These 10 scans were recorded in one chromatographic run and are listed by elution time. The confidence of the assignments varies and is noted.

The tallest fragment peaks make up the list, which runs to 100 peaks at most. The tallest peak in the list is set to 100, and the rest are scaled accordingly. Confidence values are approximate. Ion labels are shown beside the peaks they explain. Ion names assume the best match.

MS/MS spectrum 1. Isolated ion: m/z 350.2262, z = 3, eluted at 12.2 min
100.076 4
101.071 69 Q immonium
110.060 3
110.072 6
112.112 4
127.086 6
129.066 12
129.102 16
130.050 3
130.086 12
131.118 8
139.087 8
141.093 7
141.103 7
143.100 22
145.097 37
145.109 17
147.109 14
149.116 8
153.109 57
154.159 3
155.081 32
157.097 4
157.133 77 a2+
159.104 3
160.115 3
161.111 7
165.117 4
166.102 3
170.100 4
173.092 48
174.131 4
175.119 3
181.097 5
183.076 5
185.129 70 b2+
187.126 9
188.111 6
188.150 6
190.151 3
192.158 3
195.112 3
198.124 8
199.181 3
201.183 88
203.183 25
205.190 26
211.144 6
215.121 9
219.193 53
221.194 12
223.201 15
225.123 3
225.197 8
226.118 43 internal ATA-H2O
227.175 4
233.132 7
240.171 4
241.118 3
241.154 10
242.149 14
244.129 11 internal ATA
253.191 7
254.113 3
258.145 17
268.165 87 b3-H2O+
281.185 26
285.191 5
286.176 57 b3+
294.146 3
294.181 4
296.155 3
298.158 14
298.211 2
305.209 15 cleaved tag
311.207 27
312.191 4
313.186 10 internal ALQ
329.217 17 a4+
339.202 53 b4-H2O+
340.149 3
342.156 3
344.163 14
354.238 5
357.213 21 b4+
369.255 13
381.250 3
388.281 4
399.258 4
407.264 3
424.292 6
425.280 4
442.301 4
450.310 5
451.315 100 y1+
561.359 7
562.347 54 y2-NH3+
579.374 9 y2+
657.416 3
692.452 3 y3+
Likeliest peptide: LATALQK(+304.21)
Assignment confidence: 95%
Modifications: an iTRAQ 8-plex tag on K7
Monoisotopic mass: 1047.6595 Da
Bonds covered: 5 of 6
Order taken from the database: L1-A2

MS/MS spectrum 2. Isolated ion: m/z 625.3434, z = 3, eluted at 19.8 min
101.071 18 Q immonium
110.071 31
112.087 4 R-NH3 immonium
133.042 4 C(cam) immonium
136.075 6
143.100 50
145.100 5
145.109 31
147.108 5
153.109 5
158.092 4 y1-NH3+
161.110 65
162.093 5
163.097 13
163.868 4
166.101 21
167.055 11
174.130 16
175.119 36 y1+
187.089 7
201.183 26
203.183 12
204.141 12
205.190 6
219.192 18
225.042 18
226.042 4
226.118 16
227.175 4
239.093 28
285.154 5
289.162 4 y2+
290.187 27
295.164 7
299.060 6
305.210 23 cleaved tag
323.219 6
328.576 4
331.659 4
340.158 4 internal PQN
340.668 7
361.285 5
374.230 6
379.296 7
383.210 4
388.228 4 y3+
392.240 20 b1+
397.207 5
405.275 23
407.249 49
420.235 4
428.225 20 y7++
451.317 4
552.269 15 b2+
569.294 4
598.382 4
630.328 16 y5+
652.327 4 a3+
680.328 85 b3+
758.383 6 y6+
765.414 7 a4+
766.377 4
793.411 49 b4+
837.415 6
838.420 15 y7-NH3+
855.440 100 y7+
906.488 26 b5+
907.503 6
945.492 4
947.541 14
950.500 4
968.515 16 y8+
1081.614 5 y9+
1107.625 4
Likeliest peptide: (+304.21)-SC(+57.02)QIIIPQNQVNR
Assignment confidence: 99%
Modifications: an iTRAQ 8-plex tag on the N-terminus and carbamidomethylation on C2
Monoisotopic mass: 1873.0147 Da
Bonds covered: 11 of 12
Peptide ends: one end was not made by the enzyme
Order taken from the database: N9-Q10

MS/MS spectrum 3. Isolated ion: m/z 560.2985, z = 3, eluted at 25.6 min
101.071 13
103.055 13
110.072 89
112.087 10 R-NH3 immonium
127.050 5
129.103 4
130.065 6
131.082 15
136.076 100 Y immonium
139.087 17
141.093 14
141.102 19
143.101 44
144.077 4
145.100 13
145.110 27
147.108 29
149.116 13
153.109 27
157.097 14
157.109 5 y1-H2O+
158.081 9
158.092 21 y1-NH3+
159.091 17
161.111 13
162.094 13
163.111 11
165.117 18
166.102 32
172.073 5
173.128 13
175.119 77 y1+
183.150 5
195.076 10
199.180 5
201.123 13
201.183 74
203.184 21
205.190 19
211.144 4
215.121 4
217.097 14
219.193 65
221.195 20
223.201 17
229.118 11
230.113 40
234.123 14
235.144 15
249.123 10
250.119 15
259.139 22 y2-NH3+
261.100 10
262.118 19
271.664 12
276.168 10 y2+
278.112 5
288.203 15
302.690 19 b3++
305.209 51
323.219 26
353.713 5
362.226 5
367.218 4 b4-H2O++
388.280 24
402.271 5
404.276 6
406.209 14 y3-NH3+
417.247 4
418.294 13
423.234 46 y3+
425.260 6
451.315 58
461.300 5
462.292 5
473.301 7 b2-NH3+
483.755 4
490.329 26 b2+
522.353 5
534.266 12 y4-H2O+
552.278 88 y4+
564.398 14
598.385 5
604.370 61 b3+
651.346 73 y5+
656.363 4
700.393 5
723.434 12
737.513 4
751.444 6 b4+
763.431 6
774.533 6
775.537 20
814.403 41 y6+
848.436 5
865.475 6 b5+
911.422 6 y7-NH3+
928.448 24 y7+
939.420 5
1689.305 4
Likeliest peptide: K(+304.21)GNFNYVEFTR
Assignment confidence: 85%
Close rivals: (+304.21)-KGNFNYVEFTR (confidence 15%)
Modifications: an iTRAQ 8-plex tag on K1
Monoisotopic mass: 1677.8782 Da
Bonds covered: 9 of 10
Order taken from the database: K1-G2

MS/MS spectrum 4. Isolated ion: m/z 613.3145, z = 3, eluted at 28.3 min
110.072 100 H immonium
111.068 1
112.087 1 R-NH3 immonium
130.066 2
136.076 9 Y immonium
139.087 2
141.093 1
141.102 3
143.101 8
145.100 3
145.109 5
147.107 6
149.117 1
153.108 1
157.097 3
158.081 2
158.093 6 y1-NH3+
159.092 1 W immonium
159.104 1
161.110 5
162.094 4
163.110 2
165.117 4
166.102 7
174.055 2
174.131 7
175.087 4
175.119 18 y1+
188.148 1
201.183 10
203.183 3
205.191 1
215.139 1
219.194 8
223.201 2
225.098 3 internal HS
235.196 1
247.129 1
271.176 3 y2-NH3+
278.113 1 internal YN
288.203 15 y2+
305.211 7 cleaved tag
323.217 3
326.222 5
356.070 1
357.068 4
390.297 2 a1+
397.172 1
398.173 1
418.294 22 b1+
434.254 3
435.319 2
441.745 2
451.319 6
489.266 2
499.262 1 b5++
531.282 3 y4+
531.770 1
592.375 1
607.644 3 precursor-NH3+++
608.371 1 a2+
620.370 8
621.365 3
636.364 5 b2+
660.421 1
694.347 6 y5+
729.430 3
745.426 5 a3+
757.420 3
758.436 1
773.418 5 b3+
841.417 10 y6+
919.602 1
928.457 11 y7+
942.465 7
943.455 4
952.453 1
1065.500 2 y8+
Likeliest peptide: (+304.21)-IW(+31.99)HHSFYNELR
Assignment confidence: 90%
Modifications: an iTRAQ 8-plex tag on the N-terminus and dioxidation on W2
Monoisotopic mass: 1836.9214 Da
Bonds covered: 9 of 10
Order taken from the database: N8-E9

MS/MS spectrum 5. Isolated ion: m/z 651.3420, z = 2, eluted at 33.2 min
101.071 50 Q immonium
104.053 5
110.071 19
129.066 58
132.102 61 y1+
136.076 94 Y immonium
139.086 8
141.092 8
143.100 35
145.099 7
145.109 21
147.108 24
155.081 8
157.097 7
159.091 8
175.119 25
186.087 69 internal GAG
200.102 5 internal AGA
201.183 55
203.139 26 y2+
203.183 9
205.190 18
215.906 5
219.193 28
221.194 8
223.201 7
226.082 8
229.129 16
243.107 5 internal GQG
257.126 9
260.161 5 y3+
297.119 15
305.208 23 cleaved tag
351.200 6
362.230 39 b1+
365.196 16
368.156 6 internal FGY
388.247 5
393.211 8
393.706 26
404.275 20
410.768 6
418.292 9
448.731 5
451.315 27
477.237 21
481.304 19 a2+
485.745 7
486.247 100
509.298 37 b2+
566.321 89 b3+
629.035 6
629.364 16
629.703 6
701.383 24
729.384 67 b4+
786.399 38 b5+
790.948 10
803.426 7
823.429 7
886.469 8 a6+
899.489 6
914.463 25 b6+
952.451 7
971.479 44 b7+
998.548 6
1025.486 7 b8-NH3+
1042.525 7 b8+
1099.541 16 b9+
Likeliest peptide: (+304.21)-GFGYGQGAGAL
Assignment confidence: 99%
Modifications: an iTRAQ 8-plex tag on the N-terminus
Monoisotopic mass: 1300.6719 Da
Bonds covered: 10 of 10
Peptide ends: one end was not made by the enzyme
Order taken from the database: none

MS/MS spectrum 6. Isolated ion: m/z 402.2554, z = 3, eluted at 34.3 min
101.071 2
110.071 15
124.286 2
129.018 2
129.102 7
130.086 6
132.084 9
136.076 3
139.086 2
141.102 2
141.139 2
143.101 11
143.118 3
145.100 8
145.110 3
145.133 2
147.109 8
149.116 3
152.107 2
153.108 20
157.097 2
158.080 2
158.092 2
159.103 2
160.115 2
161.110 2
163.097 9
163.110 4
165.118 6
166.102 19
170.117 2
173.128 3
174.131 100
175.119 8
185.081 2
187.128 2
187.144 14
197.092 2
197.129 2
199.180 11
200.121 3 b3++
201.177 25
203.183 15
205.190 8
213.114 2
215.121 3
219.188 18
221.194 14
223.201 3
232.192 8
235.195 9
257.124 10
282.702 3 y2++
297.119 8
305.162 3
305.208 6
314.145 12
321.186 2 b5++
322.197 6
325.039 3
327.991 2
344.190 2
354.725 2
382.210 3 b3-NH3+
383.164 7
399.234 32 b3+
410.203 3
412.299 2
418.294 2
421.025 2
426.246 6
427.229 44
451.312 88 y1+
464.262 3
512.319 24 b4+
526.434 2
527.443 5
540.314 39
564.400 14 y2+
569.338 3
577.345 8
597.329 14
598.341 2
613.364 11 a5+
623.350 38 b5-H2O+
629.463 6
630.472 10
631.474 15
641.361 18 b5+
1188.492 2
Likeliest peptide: LREIELK(+304.21)
Assignment confidence: 25%
Close rivals: IRELELK(+304.21) (confidence 25%); IREIELK(+304.21) (confidence 25%)

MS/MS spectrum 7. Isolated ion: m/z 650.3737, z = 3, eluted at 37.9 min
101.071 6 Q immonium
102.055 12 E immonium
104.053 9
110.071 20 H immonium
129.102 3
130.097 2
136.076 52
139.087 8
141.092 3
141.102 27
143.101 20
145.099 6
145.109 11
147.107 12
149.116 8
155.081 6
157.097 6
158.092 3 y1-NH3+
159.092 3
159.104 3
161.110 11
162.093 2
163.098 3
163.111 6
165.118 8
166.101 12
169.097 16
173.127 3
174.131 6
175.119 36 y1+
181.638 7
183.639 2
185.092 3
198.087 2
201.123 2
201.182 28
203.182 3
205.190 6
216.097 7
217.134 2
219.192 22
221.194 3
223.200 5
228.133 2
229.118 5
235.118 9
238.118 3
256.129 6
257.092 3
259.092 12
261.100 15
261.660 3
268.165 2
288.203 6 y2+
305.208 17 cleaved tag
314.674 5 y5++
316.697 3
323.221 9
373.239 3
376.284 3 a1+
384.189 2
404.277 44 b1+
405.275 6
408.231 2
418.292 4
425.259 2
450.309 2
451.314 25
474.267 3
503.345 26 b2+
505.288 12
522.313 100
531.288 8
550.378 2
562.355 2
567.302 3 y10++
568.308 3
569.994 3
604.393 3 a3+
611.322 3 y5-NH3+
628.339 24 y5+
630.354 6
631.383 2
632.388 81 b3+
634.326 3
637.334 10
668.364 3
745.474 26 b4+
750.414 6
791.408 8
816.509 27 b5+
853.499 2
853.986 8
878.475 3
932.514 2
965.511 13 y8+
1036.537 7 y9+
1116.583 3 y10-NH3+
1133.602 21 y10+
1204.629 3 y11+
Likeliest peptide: (+304.21)-VVEIAPAAH(+15.99)LDPQLR
Assignment confidence: 55%

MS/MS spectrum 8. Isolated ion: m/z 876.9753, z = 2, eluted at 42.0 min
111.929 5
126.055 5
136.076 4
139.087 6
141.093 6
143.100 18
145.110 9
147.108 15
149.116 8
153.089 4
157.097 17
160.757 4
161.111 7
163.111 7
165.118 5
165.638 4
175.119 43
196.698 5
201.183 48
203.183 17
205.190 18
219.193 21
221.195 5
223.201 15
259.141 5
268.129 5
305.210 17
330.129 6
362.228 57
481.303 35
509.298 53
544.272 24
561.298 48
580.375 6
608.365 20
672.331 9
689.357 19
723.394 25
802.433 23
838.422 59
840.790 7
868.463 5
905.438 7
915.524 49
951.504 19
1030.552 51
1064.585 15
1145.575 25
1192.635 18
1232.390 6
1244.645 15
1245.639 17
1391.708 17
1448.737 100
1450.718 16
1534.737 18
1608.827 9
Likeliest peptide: no peptide assigned

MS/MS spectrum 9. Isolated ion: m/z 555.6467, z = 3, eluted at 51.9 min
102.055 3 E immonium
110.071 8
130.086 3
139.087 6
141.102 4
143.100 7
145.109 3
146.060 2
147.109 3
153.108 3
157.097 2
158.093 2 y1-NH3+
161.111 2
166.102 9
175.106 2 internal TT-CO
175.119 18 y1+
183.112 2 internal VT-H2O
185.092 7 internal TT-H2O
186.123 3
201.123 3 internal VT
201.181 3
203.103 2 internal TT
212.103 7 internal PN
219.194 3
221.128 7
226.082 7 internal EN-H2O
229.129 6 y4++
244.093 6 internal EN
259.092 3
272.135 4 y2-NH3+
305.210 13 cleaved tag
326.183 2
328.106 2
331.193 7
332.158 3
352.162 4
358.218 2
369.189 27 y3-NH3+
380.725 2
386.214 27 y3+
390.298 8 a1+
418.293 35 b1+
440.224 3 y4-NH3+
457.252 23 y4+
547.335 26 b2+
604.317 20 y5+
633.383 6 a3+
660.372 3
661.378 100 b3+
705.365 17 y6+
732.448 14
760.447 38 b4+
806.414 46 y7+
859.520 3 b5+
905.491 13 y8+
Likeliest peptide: (+304.21)-IENVVTTFAPNR
Assignment confidence: 99%
Modifications: an iTRAQ 8-plex tag on the N-terminus
Monoisotopic mass: 1663.9200 Da
Bonds covered: 10 of 11
Peptide ends: one end was not made by the enzyme
Order taken from the database: P10-N11

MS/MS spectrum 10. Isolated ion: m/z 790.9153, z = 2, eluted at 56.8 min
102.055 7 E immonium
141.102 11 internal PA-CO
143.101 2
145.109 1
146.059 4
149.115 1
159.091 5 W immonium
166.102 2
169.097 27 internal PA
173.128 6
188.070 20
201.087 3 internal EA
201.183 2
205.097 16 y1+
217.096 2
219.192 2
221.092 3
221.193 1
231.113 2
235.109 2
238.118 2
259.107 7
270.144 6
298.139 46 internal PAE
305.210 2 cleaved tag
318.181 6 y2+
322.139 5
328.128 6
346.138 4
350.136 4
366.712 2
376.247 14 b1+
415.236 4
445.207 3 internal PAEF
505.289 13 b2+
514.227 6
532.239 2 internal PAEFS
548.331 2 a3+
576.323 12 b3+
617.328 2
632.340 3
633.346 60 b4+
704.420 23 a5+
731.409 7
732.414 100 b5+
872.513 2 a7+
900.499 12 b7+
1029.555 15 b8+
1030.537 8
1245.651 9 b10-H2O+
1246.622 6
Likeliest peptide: (+304.21)-AEAGVPAEFSIW
Assignment confidence: 99%
Modifications: an iTRAQ 8-plex tag on the N-terminus
Monoisotopic mass: 1579.8189 Da
Bonds covered: 9 of 11
Peptide ends: one end was not made by the enzyme
Order taken from the database: P6-A7, F9-S10

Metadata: The protein sample was treated with trypsin for digestion. MS instrument: Q Exactive.